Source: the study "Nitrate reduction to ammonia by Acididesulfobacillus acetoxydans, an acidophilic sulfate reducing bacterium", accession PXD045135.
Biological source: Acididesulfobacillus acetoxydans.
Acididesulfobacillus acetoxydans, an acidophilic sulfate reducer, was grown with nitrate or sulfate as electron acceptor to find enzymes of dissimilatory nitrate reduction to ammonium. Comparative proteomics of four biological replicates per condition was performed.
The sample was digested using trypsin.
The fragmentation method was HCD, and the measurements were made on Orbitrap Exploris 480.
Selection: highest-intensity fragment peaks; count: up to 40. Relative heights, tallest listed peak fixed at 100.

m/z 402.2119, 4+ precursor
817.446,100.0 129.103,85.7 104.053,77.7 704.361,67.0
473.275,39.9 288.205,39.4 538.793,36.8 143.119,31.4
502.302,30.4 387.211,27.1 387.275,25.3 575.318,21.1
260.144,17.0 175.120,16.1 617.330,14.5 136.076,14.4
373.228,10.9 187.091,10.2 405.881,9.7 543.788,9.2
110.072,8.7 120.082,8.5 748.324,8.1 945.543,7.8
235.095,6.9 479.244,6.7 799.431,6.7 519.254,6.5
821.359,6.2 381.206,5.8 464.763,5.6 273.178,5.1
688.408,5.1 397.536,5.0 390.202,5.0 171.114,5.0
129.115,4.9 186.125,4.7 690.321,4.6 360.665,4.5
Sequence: AVYGHGWFLGKEGGK - 90%
Mods: none
Molecular formula: C76H108N20O19
Calculated mass: 1604.8100 Da
Mass error: +5.3 ppm
Explained intensity: 27%
Backbone bonds with an ion: 5 of 14
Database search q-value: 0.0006
From protein: Methionine--tRNA ligase (metG, A0A8S0WVU4)
Location: 312-326
Observed mass: 1604.818 Da
Marked peaks: 110.072 = imm(H), 120.082 = imm(F), 129.103 = y1-H2O, 136.076 = imm(Y), 143.119 = a2, 171.114 = b2, 186.125 = y2-H2O, 187.091 = y4-NH3++, 390.202 = y4, 405.881 = y11+++, 479.244 = y13+++, 575.318 = y6, 688.408 = y7